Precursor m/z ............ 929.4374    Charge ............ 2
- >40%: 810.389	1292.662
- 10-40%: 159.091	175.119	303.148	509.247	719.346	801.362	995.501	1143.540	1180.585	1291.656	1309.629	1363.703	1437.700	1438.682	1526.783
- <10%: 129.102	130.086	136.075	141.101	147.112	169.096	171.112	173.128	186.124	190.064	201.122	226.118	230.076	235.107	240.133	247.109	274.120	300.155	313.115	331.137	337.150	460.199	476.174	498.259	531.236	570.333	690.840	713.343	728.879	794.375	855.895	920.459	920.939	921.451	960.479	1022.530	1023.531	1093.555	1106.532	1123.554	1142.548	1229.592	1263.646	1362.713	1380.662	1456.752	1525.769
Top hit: FSWGAEGQK[Carbamidomethyl]PGFGYGGR, very likely
Calculated mass: 1856.8594 Da | Precursor mass error: +0.4 ppm | Explained intensity: 47% | Cleavages seen: 12 of 16 | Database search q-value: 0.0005
Fragment matches:
810.389  y8
1180.585  y11
159.091  immonium W
175.119  y1
1437.700  y14
995.501  y9
1309.629  y12
509.247  y5
719.346  y14 2+
136.075  immonium Y
1380.662  y13
855.895  y16 2+
460.199  b4-H2O
1123.554  y10
274.120  SW internal
331.137  SWG internal
531.236  b5-H2O
235.107  b2
713.343  y7
498.259  y9 2+
690.840  y13 2+
1106.532  y10-NH3

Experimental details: Species sampled: Mus musculus. Sample conditions: genotype: wild type. Digestion was done with trypsin. Data were collected with HCD fragmentation on Q Exactive Plus.